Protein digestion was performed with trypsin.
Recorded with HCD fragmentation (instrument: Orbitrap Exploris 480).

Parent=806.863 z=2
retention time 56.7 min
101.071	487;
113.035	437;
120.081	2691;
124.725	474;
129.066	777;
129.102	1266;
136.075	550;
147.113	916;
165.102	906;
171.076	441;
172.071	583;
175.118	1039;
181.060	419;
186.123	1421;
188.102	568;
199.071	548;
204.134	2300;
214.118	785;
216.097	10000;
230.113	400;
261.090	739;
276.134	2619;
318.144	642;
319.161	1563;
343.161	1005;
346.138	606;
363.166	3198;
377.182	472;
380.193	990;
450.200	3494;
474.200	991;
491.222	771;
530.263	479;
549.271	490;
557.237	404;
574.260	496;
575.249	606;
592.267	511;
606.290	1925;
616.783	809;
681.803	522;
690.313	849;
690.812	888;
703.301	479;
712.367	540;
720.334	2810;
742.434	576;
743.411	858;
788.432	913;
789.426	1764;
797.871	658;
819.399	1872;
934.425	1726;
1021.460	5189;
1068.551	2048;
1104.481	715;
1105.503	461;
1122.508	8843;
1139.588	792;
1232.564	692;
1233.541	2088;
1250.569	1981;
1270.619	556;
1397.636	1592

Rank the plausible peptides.
TNFQTSDVNGVMDGK
How sure: 0.99
Alternatives: nothing close

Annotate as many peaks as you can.
b2 216.097
y11 1122.508
y10 1021.460
y4 450.200
b3 363.166
y7 720.334
Imm-F 120.081
int FQ 276.134
y2 204.134
y12-NH3 1233.541
y12 1250.569
y6 606.290
y8 819.399
y9 934.425
y13 1397.636
y3 319.161
y2-H2O 186.123
y1-H2O 129.102
b4-NH3 474.200
y1 147.113
y13-NH3++ 690.812
y13-H2O++ 690.313
y12-H2O++ 616.783
b4 491.222
y12-H2O 1232.564
b3-NH3 346.138
b5-NH3 575.249
int NG 172.071
a2 188.102
b2-NH3 199.071
b5 592.267
b5-H2O 574.260
y5 549.271
Imm-Q 101.071
y7-NH3 703.301
int FQT 377.182
int QT 230.113
Looks chimeric with: NVEMAPTEVVQMHK, charge 2, m/z 806.90; its peaks: b2 214.118, b3 343.161, y9 1068.551, y10 1139.588, y11 1270.619